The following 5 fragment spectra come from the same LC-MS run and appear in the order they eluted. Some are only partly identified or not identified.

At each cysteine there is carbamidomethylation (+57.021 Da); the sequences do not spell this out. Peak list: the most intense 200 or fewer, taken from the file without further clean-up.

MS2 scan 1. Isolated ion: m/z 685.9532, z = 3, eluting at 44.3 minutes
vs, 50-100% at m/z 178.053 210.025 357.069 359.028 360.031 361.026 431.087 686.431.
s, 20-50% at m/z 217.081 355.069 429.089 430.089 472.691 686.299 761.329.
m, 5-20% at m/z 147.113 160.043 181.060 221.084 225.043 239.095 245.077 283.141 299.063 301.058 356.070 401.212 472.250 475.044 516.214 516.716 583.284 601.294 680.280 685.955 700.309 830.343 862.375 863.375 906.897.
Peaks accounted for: 147.113 (y1+), 401.212 (y3+), 472.250 (y4+), 601.294 (y5+), 761.329 (y6+), 862.375 (y7+), 245.077 (b2+), 830.343 (b6+), 472.691 (b7++), 516.214 (b8++), 283.141 (y2-NH3+), 583.284 (y5-H2O+), 217.081 (a2+), 680.280 (prec-NH3+++), 685.955 (prec+++), 516.716 (b8++ iso1), 863.375 (y7+ iso1)
Peptide matches:
#1 DEYERHNSYTCEATH[+15.9949]K, probability 0.75

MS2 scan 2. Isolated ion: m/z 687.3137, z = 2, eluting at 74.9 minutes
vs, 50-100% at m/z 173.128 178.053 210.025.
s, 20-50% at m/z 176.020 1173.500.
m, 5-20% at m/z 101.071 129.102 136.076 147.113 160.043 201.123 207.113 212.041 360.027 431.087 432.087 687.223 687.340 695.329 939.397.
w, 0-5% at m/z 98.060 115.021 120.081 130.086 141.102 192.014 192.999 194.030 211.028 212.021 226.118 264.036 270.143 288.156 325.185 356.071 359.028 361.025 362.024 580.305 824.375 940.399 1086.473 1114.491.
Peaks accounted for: 147.113 (y1+), 580.305 (y5+), 695.329 (y6+), 824.375 (y7+), 939.397 (y8+), 1086.473 (y9+), 1173.500 (y10+), 201.123 (b2+), 288.156 (b3+), 129.102 (y1-H2O+), 130.086 (y1-NH3+), 270.143 (b3-H2O+), 173.128 (a2+), 120.081 (Imm-F), 136.076 (Imm-Y), 940.399 (y8+ iso1)
Peptide matches:
#1 TVSFDEN[+0.9840]GNVYK, probability 0.98
Share of listed intensity explained: 35%
Order taken from the database: T1-V2, G8-Y11

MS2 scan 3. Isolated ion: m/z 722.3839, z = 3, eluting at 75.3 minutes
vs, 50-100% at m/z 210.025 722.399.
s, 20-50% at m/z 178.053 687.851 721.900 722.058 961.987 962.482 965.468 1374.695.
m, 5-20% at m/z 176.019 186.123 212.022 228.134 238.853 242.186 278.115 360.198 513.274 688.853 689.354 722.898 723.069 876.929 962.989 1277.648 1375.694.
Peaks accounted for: 360.198 (y3+), 689.354 (y6+), 965.468 (y8+), 1277.648 (y11+), 1374.695 (y12+), 687.851 (y12++), 876.929 (y15++), 961.987 (y17++), 242.186 (b2+), 278.115 (internal-YN), 962.482 (y17++ iso1), 962.989 (y17++ iso2), 1375.694 (y12+ iso1)
Peptide matches:
#1 LKAVYNTPPSKFETIDQGR via the M+1 peak, probability 0.90
Share of listed intensity explained: 41%
Order taken from the database: L1-K2, A3-V4, Y5-T7, P9-K11, F12-E13, T14-D16, Q17-R19

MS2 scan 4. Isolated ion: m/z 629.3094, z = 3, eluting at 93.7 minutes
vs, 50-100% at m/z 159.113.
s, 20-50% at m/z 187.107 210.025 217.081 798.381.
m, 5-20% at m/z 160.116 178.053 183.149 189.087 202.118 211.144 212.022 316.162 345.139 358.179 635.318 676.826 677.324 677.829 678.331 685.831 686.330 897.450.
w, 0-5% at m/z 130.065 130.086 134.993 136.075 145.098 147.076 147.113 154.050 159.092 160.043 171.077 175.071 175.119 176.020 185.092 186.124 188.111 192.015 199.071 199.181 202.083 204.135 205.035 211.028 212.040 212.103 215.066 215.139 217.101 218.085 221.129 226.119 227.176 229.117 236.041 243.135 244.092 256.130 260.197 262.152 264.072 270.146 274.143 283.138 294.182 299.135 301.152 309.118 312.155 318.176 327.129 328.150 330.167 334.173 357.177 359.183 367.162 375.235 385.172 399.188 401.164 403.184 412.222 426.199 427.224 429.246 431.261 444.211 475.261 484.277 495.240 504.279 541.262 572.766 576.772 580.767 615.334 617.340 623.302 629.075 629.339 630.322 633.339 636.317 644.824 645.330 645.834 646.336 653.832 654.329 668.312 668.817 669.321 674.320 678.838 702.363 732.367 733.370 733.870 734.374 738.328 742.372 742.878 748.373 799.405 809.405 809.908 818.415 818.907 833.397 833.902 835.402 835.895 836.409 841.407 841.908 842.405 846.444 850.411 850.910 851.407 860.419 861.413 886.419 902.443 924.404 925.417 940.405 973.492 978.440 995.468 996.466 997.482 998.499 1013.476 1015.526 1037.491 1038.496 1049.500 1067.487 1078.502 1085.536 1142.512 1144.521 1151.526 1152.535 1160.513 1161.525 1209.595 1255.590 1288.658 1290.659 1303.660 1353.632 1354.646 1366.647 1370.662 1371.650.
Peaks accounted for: 147.113 (y1+), 204.135 (y2+), 318.176 (y3+), 431.261 (y4+), 617.340 (y5+), 732.367 (y6+), 860.419 (y7+), 1013.476 (y8+), 1160.513 (y9+), 580.767 (y9++), 1370.662 (y11+), 685.831 (y11++), 742.372 (y12++), 850.411 (y14++), 187.107 (b2+), 274.143 (b3+), 403.184 (b4+), 130.086 (y1-NH3+), 186.124 (y2-H2O+), 301.152 (y3-NH3+), 358.179 (y6-NH3++), 995.468 (y8-H2O+), 996.466 (y8-NH3+), 1142.512 (y9-H2O+), 1209.595 (y10-CH4SO+), 1255.590 (y10-H2O+), 1353.632 (y11-NH3+), 653.832 (y11-CH4SO++), 676.826 (y11-H2O++), 733.370 (y12-H2O++), 798.381 (y13-NH3++), 818.415 (y14-CH4SO++), 841.407 (y14-H2O++), 256.130 (b3-H2O+), 385.172 (b4-H2O+), 159.113 (a2+), 623.302 (prec-H2O+++), 183.149 (internal-LP-CO), 189.087 (internal-SE-CO), 199.071 (internal-SE-H2O), 211.144 (internal-LP), 215.139 (internal-EL-CO), 217.081 (internal-SE), 243.135 (internal-EL), 244.092 (internal-QD), 312.155 (internal-SEL-H2O), 330.167 (internal-SEL), 159.092 (Imm-W), 160.116 (a2+ iso1), 188.111 (b2+ iso1), 218.085 (internal-SE iso1), 654.329 (y11-CH4SO++ iso1), 677.324 (y11-H2O++ iso1), 677.829 (y11-H2O++ iso2), 678.331 (y11-H2O++ iso3), 686.330 (y11++ iso1), 733.870 (y12-H2O++ iso1), 734.374 (y12-H2O++ iso2), 742.878 (y12++ iso1), 841.908 (y14-H2O++ iso1), 842.405 (y14-H2O++ iso2), 850.910 (y14++ iso1), 851.407 (y14++ iso2), 1161.525 (y9+ iso1), 1354.646 (y11-NH3+ iso1)
Peptide matches:
#1 SVSELPIM[+15.9949]H[+15.9949]QDWLNGK, probability 0.55
#2 SVSELP[+15.9949]IM[+15.9949]HQDWLNGK, probability 0.10
#3 SVSELP[+15.9949]IMH[+15.9949]QDWLNGK, probability 0.05

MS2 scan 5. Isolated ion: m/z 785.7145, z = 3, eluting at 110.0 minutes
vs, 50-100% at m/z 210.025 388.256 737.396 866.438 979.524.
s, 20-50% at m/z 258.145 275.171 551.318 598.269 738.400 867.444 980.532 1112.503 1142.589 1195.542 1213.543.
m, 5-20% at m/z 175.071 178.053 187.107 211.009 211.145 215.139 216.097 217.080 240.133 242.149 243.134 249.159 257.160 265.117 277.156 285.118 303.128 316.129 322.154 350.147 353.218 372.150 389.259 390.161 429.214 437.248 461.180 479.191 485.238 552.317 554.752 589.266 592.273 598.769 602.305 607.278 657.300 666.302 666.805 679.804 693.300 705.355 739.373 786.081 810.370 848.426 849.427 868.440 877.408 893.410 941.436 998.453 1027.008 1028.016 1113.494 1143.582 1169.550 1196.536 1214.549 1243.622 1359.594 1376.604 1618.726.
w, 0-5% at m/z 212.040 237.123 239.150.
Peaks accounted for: -
Peptide matches: unidentified

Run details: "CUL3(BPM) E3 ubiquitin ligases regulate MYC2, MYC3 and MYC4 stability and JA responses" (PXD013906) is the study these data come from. The specimen is from Arabidopsis thaliana. The study asks which proteins associate with the BPM substrate adaptors of CUL3-based E3 ubiquitin ligases that regulate the jasmonate transcription factors MYC2, MYC3 and MYC4. GFP-BPM6 complexes were immunoprecipitated from transgenic Arabidopsis seedlings with anti-GFP beads, with anti-HA beads as negative controls, in biological duplicates each split into three affinity purification replicates. Seedlings ground in liquid nitrogen, lysed in Tris/NaCl/Triton buffer; GFP-BPM6 complexes immunoprecipitated with anti-GFP µMACS microbeads (anti-HA beads as negative control), eluted in SDS buffer; LC-MS/MS on Q Exactive. Conditions of this sample: material: seedlings; genotype: 35S:GFP-BPM6 overexpression; extract: co-immunoprecipitation. The proteins had been digested by trypsin. Analysis was carried out on Q Exactive.